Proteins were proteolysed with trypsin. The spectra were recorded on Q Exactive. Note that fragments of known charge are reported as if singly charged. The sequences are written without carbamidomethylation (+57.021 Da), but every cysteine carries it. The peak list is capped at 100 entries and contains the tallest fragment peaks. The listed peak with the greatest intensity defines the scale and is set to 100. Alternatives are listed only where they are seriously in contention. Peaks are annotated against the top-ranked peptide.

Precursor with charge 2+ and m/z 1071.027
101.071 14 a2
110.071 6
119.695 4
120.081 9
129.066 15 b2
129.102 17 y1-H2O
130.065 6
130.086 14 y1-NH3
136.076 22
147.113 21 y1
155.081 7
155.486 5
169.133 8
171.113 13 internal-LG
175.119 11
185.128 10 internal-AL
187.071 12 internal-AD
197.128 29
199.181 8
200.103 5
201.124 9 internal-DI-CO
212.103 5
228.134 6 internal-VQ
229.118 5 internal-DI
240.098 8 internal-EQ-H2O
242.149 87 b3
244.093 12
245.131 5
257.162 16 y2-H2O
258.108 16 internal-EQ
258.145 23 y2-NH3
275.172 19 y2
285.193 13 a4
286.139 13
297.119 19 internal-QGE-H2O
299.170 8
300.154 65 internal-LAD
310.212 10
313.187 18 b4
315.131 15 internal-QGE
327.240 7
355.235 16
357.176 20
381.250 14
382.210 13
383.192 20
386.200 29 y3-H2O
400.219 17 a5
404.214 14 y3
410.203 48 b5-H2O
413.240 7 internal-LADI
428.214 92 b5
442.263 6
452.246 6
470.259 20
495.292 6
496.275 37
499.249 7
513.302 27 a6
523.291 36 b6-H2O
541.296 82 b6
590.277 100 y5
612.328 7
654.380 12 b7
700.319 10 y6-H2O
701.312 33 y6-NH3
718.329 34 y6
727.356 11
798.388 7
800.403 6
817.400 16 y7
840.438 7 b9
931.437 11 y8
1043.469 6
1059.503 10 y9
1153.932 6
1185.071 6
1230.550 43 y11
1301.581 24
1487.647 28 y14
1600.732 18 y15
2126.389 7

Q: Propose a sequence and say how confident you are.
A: GALADILGEAGNQNVQGEEQK
Reliability: very strong, 99%

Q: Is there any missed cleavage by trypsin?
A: Missed sites: 0.

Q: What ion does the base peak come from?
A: m/z 590.277: y5, the last 5 residues (GEEQK), charge 1+.

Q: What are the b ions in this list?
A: b2, b3, b4, b5, b6, b7 and b9.

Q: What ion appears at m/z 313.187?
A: You are looking at b4 at m/z 313.187, which corresponds to the first 4 residues (GALA), charge 1+.